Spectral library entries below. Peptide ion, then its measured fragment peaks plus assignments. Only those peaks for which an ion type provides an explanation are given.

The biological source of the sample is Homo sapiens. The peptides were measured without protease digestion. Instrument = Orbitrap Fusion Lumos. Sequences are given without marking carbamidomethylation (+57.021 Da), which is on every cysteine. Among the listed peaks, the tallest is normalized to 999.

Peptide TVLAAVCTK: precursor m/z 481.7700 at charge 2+
129.102 592 y1-H2O
130.086 22 y1-NH3
147.112 28 y1
157.133 22 LA-CO internal
173.128 379 a2
185.128 51 LA internal
201.123 289 b2
314.206 106 b3
385.245 48 b4
560.285 20 y5-H2O
578.296 283 y5
649.333 648 y6
762.416 999 y7
962.530 457 precursor
Assignment confidence: 90%
Alternatives: TVLAVACTK [5%]

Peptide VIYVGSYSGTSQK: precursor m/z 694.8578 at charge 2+
129.102 36 y1-H2O
136.076 160 imm. Y
185.165 289 a2
213.160 285 b2
235.143 111 YV-CO internal
263.138 73 YV internal
320.160 25 YVG internal
376.222 233 b3
520.269 38 y5
607.304 75 y6
770.368 101 y7
857.399 159 y8
914.420 999 y9
1013.488 446 y10
1176.548 886 y11
Assignment confidence: 99%